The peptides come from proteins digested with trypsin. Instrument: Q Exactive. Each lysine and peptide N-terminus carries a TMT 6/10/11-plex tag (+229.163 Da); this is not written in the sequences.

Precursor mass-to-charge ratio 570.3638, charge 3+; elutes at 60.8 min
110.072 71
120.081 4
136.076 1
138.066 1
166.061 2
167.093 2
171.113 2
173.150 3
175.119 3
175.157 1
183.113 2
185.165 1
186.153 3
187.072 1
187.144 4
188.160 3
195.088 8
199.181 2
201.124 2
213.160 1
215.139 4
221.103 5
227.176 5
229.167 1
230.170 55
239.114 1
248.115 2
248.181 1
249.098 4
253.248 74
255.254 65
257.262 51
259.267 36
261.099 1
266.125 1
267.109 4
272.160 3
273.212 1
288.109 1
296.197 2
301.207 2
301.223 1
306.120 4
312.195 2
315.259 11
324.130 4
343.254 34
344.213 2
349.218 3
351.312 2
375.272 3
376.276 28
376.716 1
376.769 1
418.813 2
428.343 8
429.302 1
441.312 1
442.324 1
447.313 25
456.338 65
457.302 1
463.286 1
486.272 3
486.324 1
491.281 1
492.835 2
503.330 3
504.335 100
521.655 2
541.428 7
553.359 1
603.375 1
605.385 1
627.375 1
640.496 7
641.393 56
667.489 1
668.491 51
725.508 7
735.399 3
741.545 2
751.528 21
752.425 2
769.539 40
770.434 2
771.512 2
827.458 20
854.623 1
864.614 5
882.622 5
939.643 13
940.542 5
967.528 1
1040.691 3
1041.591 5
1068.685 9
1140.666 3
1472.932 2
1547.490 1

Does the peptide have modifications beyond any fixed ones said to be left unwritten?
No, none to report.

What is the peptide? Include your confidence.
1) LLLVTLGEHGAK, 0.99

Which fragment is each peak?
{"y1": 376.276, "y2": 447.313, "y3": 504.335, "y4": 641.393, "y5": 770.434, "y6": 827.458, "y7": 940.542, "y8": 1041.591, "y9": 1140.666, "y10++": 627.375, "b1": 343.254, "b2": 456.338, "b4": 668.491, "b5": 769.539, "b6": 882.622, "b7": 939.643, "b8": 1068.685, "b9++": 603.375, "y2-H2O": 429.302, "y3-H2O": 486.324, "y5-H2O": 752.425, "y5-H2O++": 376.716, "b5-H2O": 751.528, "b6-H2O": 864.614, "a1": 315.259, "a2": 428.343, "a3": 541.428, "a4": 640.496, "a5": 741.545, "a6": 854.623, "a8": 1040.691, "int HG-CO": 167.093, "int LG": 171.113, "int VT-H2O": 183.113, "int LV-CO": 185.165, "int GE": 187.072, "int TL-CO": 187.144, "int HG": 195.088, "int LL-CO": 199.181, "int VT": 201.124, "int LV": 213.160, "int TL": 215.139, "int LL": 227.176, "int EH-CO": 239.114, "int EH-H2O": 249.098, "int HGA": 266.125, "int EH": 267.109, "int TLG": 272.160, "int GEH-H2O": 306.120, "int GEH": 324.130, "Imm-H": 110.072, "tag ion": 230.170}

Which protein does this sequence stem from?
fructokinase (KIW84_057973, A0A9D4X4P7, Pisum sativum), residues 234 to 245.

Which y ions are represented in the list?
y1, y2, y3, y4, y5, y6, y7, y8, y9 and y10.

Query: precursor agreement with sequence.
Using the theoretical m/z of 570.3624, one obtains an error of +2.5 ppm.